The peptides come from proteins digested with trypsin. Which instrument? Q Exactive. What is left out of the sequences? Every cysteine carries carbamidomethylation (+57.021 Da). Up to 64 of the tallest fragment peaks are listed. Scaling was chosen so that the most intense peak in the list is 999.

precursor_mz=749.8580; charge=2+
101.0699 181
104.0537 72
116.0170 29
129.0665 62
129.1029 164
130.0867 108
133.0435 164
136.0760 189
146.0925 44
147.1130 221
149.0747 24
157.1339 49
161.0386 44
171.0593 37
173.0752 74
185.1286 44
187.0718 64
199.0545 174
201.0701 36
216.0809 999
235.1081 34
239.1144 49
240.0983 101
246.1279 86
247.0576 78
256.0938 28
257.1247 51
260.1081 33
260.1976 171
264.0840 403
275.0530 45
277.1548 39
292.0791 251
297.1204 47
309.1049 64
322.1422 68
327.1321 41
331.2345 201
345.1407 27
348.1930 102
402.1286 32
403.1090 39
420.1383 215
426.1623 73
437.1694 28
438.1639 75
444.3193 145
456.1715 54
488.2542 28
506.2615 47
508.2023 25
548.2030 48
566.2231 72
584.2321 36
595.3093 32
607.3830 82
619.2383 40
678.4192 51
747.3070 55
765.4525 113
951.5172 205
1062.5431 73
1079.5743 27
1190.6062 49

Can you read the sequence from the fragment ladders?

Precursor (2+) at m/z 749.8580: neutral mass 1497.701 Da.

y series, C-terminal residue first, counted from water plus a proton (19.018):
y1 147.1130: +128.0952 = K
y2 260.1976: +113.0846 = L/I
y3 331.2345: +71.0369 = A
y4 444.3193: +113.0848 = L/I
y5 607.3830: +163.0637 = Y
y6 678.4192: +71.0362 = A
y7 765.4525: +87.0333 = S
y? 951.5172: +186.0647 = a gap (could be W, or A + D, or E + G, in either order)
y? 1079.5743: +128.0571 = Q
Between the last y ion and the whole peptide (MH+): 419.13 = a stretch that the mass alone does not identify

The b series goes from the N-terminus, and its starting value is a proton (1.007):
b2 292.0791: +291.0718 = a gap (could be C(+57.02) + M, in either order)
b3 420.1383: +128.0592 = Q

These steps get as far as <gap 291.0718>QQ<gap 186.0647>SAYLALK, leaving the gaps open. L is written for L/I.

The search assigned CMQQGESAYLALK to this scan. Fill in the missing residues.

C(cam)M accounts for the 291.0718 gap (calc. 291.071).
GE accounts for the 186.0647 gap (calc. 186.064).
The whole peptide comes to 1497.696 Da, against 1497.701 measured.

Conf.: 0.99
Fragment annotation:
- 101.0699: immonium Q
- 104.0537: immonium M
- 129.1029: y1-H2O
- 130.0867: y1-NH3
- 133.0435: a1
- 136.0760: immonium Y
- 147.1130: y1
- 157.1339: internal LA-CO
- 185.1286: internal LA
- 187.0718: internal GE
- 235.1081: internal AY
- 257.1247: internal QQ
- 260.1081: internal MQ
- 260.1976: y2
- 264.0840: a2
- 277.1548: internal YL
- 292.0791: b2
- 322.1422: internal SAY
- 331.2345: y3
- 345.1407: internal GESA
- 348.1930: internal AYL
- 402.1286: b3-H2O
- 403.1090: b3-NH3
- 420.1383: b3
- 444.3193: y4
- 607.3830: y5
- 678.4192: y6
- 765.4525: y7
- 951.5172: y9
- 1062.5431: y10-NH3
- 1079.5743: y10
- 1190.6062: y11-NH3